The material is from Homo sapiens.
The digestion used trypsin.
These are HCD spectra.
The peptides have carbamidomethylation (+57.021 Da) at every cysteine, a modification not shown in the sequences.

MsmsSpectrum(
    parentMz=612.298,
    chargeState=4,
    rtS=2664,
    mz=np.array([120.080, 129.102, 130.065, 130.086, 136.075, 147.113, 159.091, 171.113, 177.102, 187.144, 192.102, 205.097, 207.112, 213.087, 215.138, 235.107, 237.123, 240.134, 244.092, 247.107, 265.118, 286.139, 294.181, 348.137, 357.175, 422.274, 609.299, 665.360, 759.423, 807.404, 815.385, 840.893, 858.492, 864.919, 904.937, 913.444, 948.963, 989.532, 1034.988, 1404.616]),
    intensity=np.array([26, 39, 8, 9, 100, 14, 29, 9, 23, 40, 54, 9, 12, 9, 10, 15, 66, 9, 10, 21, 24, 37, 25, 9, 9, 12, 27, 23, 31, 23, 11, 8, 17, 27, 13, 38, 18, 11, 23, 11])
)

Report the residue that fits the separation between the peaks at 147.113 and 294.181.
Between the peaks lies a gap of 147.068, matching phenylalanine (F), for which the residue mass is 147.068.

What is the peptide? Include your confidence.
YTLGDAPDYDRSQWLNEKFK
Match confidence: 99%

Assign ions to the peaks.
* 147.113 = y1
* 294.181 = y2
* 422.274 = y3
* 665.360 = y5
* 807.404 = y12^2
* 864.919 = y13^2
* 913.444 = y14^2
* 609.299 = y14^3
* 948.963 = y15^2
* 1034.988 = y17^2
* 265.118 = b2
* 129.102 = y1-H2O
* 130.086 = y1-NH3
* 904.937 = y14-NH3^2
* 247.107 = b2-H2O
* 237.123 = a2
* 171.113 = int(LG)
* 187.144 = int(TL-CO)
* 213.087 = int(PD)
* 215.138 = int(TL)
* 244.092 = int(NE)
* 286.139 = int(LGD)
* 357.175 = int(LNE)
* 120.080 = imm. F
* 136.075 = imm. Y
* 159.091 = imm. W